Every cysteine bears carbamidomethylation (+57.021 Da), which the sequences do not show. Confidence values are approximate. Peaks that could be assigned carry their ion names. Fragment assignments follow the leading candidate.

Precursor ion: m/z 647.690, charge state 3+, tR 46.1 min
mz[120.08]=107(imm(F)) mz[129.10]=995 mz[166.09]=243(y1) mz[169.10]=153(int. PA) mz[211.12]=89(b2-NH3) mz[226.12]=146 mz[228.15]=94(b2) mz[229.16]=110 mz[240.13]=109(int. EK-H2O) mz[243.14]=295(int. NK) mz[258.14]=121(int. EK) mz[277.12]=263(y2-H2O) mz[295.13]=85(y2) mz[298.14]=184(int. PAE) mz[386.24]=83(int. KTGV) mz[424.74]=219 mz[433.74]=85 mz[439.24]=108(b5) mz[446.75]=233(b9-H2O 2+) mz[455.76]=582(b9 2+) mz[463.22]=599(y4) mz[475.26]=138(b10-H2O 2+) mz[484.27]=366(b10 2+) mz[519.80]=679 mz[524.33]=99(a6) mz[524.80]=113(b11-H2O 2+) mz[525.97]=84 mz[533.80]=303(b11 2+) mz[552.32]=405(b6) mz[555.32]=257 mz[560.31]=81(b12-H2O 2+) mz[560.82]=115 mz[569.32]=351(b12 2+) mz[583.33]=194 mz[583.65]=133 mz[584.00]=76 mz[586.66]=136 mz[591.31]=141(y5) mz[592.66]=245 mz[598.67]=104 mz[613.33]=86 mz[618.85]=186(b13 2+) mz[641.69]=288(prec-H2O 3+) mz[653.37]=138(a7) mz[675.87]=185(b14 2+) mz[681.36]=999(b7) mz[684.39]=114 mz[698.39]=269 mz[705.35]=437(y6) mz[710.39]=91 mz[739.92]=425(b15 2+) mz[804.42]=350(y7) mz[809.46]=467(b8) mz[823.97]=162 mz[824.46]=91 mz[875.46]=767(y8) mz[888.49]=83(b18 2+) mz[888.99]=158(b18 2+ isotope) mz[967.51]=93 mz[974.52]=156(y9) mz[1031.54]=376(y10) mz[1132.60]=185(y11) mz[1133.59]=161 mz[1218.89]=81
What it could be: {"ARGPGLEKTGVAVNKPAEF": 0.99}
Mods: none | Calculated mass: 1940.0480 Da | Explained intensity: 69% | Cleavages seen: 14 of 18 | Observed mass: 1940.048 Da | Order taken from the database: A1-R2, G3-G5, P16-A17

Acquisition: Sample species: Homo sapiens. The peptide ions were fragmented by HCD.